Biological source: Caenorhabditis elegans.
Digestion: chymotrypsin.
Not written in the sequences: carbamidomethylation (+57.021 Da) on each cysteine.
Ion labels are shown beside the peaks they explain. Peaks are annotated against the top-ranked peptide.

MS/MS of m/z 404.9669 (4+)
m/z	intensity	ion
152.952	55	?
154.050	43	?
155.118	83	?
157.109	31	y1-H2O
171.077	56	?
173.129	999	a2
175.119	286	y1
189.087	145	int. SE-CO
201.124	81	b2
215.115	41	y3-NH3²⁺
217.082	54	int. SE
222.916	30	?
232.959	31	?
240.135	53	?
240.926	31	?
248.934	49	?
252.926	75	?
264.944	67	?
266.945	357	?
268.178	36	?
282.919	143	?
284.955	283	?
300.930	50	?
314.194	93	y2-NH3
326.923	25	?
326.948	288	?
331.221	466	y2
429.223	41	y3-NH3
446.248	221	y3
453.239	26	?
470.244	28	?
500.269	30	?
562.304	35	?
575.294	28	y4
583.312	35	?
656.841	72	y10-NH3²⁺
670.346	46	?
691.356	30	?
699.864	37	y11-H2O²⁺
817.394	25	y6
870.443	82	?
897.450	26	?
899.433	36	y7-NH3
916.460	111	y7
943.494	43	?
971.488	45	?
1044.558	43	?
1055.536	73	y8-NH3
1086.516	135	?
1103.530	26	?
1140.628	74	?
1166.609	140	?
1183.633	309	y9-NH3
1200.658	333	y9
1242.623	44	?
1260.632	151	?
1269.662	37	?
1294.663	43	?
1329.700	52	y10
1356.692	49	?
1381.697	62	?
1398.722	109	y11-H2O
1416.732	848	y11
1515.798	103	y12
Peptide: TVSEKRVQNEDRR (confident)
PTMs: none; Chemical formula: C64H113N25O24; Mass error: -0.3 ppm; Bonds covered: 10 of 12; Specificity: one end was not made by the enzyme; Residues the ladder does not order: K5-R6, Q8-N9